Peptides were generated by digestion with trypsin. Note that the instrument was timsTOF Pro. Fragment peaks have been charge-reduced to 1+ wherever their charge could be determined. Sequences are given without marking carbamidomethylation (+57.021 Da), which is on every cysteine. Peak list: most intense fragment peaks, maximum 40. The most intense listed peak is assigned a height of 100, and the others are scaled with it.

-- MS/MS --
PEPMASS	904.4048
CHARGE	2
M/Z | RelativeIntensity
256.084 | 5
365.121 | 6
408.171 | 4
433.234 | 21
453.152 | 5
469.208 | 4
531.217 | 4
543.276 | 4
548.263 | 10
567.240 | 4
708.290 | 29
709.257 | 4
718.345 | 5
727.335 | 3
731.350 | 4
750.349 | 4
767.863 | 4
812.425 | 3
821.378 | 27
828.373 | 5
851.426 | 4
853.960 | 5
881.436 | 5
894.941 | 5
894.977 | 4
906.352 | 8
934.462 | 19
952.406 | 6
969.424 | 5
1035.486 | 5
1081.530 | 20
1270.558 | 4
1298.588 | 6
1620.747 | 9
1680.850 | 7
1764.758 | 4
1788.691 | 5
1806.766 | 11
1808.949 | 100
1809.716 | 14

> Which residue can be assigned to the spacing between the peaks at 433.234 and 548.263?
Peak-to-peak difference 115.029; matches asparagine (N) with deamidation, residue mass 115.027.

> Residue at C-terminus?
K (lysine).

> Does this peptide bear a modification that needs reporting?
The answer is yes: deamidation on N12.

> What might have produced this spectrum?
STYGTGCFLLCN(deam)TGQK
Confidence in the match: 95%

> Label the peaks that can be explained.
* 708.290 = y6
* 821.378 = y7
* 433.234 = y4
* 1081.530 = y9
* 934.462 = y8
* 548.263 = y5
* 1298.588 = y11
* 969.424 = b9-H2O
* 567.240 = b6
* 709.257 = b7-H2O

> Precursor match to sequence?
From the calculated m/z, 904.4031, an error of +1.9 ppm follows.